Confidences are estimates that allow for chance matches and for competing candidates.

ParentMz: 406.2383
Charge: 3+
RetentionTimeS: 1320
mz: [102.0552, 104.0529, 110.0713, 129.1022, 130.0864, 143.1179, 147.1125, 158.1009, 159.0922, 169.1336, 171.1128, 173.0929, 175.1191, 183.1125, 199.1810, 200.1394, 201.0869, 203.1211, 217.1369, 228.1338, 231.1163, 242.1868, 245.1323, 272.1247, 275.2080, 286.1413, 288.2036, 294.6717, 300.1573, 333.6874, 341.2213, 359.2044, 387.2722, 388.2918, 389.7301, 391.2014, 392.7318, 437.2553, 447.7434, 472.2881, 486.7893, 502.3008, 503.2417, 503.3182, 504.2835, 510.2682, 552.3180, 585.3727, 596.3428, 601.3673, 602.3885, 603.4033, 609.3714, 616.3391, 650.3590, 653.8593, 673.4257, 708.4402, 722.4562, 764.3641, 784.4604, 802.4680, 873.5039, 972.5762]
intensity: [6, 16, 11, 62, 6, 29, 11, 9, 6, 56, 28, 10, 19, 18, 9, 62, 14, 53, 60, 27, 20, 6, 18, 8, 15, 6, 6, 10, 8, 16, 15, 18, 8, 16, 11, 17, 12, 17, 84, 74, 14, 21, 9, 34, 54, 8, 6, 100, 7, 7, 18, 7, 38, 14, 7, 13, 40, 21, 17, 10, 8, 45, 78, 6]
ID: IMVAEAVDLKK
Est. probability: 99%
Formula: C54H97N13O16S
Monoisotopic mass: 1215.6897 Da
Error: +2.8 ppm
Bond coverage: 9 of 10
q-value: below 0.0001
Stretches of unproven order: I1-M2
Explained peaks: 147.1125: y1; 275.2080: y2; 388.2918: y3; 503.3182: y4; 602.3885: y5; 673.4257: y6; 802.4680: y7; 873.5039: y8; 437.2553: y8++; 972.5762: y9; 486.7893: y9++; 245.1323: b2; 129.1022: y1-H2O; 130.0864: y1-NH3; 784.4604: y7-H2O; 392.7318: y7-H2O++; 217.1369: a2; 272.1247: internal AEA; 286.1413: internal AVD; 300.1573: internal VAE; 102.0552: imm E; 104.0529: imm M

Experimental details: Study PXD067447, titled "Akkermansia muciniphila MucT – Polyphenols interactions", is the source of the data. The biological material was derived from Akkermansia muciniphila ATCC BAA-835. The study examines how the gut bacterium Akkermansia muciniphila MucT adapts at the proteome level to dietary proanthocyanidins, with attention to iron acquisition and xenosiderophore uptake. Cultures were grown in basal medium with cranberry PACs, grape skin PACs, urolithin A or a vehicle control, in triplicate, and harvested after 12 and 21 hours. Sample conditions: strain: MucT (ATCC BAA-835); material: cells; medium: basal medium; treatment: vehicle control; time: 12 h. The proteins had been digested by trypsin. Which instrument and fragmentation? Orbitrap Exploris 480 and HCD.